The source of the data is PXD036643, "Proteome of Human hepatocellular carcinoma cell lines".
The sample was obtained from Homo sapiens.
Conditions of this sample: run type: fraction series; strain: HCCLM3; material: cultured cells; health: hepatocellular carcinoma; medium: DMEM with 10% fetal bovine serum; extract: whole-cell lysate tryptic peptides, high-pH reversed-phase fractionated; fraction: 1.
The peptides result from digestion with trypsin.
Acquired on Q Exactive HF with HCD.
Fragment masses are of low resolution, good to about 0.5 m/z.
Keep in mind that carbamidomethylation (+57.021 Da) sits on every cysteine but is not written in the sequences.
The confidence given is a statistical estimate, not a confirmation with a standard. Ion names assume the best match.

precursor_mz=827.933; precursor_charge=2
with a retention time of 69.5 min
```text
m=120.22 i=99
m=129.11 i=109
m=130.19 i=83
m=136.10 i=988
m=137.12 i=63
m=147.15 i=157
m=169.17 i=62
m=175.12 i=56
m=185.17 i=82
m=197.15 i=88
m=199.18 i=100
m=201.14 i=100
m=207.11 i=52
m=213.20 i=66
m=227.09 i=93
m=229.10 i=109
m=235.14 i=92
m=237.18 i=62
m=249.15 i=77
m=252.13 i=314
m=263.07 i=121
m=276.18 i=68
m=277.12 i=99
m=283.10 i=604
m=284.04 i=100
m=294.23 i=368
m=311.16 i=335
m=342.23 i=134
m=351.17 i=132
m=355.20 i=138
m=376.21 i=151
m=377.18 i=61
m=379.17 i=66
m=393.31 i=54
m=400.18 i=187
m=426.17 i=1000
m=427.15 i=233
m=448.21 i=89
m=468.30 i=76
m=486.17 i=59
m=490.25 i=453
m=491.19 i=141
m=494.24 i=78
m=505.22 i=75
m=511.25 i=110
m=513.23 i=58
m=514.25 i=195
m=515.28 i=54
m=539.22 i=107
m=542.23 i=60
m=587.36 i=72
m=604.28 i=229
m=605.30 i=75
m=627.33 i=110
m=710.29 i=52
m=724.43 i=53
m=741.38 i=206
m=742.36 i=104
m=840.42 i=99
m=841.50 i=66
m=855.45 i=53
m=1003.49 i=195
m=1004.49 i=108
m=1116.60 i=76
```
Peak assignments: 147.15 [y1 +K], 294.23 [y2 +F], 393.31 [y3 +V], 490.25 [y4 +P], 604.28 [y5 +N], 741.38 [y6 +H], 840.42 [y7 +V], 1003.49 [y8 +Y], 1116.60 [y9 +I], 311.16 [b2 +YF], 426.17 [b3 +D], 539.22 [b4 +L], 129.11 [y1-H2O], 276.18 [y2-H2O], 277.12 [y2-NH3], 376.21 [y3-NH3], 587.36 [y5-NH3], 724.43 [y6-NH3], 283.10 [a2], 511.25 [a4], 120.22 [Imm-F], 427.15 [b3 isotope], 491.19 [y4 isotope], 605.30 [y5 isotope], 742.36 [y6 isotope], 841.50 [y7 isotope], 1004.49 [y8 isotope]
Peptide call: YFDLIYVHNPVFK
Estimated confidence: 0.99
Elemental formula: C83H115N17O19 | Monoisotopic mass: 1653.8555 Da | Explained intensity: 55% | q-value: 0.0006 | Protein: Hepatocyte growth factor receptor (MET, P08581) | Residues: 830-842 | Species: Homo sapiens | Order taken from the database: Y1-F2